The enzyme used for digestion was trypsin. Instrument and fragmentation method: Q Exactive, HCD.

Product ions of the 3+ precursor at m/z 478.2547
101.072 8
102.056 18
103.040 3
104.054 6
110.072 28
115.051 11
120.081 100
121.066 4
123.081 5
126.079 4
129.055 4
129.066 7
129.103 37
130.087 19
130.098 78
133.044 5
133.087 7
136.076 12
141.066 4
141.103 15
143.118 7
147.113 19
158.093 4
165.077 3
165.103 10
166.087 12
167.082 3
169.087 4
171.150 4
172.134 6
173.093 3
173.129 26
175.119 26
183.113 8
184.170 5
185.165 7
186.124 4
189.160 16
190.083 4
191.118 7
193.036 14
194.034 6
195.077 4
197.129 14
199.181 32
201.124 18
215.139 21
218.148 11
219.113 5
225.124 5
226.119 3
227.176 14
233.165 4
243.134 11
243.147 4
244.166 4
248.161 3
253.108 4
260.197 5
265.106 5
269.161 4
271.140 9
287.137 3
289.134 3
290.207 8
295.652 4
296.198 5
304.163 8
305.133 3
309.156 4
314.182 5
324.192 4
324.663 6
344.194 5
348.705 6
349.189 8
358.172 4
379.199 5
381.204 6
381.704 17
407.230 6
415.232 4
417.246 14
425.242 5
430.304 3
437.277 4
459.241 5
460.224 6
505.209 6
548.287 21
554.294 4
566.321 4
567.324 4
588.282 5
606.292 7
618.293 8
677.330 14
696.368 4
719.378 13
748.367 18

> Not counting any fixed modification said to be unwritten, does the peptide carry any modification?
Yes. The peptide carries the following: a diglycine remnant of ubiquitin on K5.

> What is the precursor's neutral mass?
By the relation M = (m/z − 1.00728) × 3, M is 1431.742 Da.

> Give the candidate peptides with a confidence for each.
ELVTK[GG]AEMLER (prob. 99%)

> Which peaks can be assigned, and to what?
a1+ = 102.06, immonium M = 104.05, y1-NH3+ = 158.09, y1+ = 175.12, a2+ = 215.14, b2-H2O+ = 225.12, b2+ = 243.13, y2-NH3+ = 287.14, y2+ = 304.16, b3-H2O+ = 324.19, y3+ = 417.25, b4-H2O+ = 425.24, y4+ = 548.29, y5+ = 677.33, y6+ = 748.37

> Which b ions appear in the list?
b2.

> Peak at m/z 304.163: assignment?
That's y2+ at m/z 304.163, in other words the last 2 residues (ER), charge 1+.

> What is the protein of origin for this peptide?
Melanoma-associated antigen 4 (MAGEA4, P43358), residues 129 to 139.

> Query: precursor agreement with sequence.
Using the theoretical m/z of 478.2537, one obtains an error of +2.2 ppm.